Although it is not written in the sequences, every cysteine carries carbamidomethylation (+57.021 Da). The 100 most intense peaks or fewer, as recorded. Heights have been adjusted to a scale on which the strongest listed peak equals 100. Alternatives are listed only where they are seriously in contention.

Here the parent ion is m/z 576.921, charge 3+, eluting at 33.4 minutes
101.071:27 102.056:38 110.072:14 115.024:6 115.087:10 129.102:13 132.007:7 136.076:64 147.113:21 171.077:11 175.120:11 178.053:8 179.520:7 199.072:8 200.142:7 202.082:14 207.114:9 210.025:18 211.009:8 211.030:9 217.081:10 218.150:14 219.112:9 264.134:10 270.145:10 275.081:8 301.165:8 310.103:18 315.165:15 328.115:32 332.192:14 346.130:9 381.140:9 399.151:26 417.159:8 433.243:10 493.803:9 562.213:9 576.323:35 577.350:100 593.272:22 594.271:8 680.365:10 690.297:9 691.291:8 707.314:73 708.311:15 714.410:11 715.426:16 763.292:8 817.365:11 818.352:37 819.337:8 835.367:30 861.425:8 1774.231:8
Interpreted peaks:
101.071 imm. Q
102.056 a1
129.102 y1-H2O
136.076 imm. Y
147.113 y1
199.072 b2-H2O
202.082 int. SN
217.081 b2
218.150 y2
275.081 int. NC
315.165 y3-NH3
328.115 b3-H2O
332.192 y3
346.130 b3
399.151 b4-H2O
417.159 b4
433.243 y4
562.213 b5-H2O
593.272 y5
594.271 y5 M+1
690.297 y6-NH3
707.314 y6
708.311 y6 M+1
763.292 b7-H2O
817.365 y7-H2O
818.352 y7-NH3
835.367 y7
Assignment: ESEAYSNLQNCTNAK
Confidence: very strong
Molecular formula: C69H109N21O29S
Calculated mass: 1727.7421 Da
Bonds covered: 10 of 14
Measured neutral mass: 1727.741 Da
Stretches of unproven order: E1-S2, Y5-L8

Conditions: The digesting enzyme was trypsin. The instrument was Q Exactive, and the fragmentation method was HCD.